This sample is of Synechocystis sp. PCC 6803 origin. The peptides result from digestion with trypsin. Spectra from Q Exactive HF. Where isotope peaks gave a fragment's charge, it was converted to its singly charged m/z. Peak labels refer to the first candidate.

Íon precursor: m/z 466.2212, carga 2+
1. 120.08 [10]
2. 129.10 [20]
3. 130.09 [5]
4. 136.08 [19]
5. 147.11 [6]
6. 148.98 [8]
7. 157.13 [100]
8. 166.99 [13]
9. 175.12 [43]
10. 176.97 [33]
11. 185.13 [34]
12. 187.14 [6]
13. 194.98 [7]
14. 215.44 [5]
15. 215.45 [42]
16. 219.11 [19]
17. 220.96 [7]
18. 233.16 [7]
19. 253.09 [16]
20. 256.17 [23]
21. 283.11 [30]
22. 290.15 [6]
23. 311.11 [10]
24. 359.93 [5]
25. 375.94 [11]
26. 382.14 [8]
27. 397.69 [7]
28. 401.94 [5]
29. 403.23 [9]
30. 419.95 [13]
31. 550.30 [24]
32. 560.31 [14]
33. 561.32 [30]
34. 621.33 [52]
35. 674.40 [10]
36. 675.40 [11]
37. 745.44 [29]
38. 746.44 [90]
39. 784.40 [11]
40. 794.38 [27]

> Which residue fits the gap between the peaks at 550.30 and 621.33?
Here the gap is 71.03, a match for alanine (A) with its residue mass of 71.04.

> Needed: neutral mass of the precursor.
Multiplying (m/z − 1.00728) by 2 gives a neutral mass of 930.428 Da.

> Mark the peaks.
120.08: imm F; 136.08: imm Y; 175.12: y1; 283.11: a2; 290.15: y2; 311.11: b2; 382.14: b3; 403.23: y3; 550.30: y4; 621.33: y5; 784.40: y6

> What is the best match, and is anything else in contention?
* M(+15.99)YAFLDR: 99%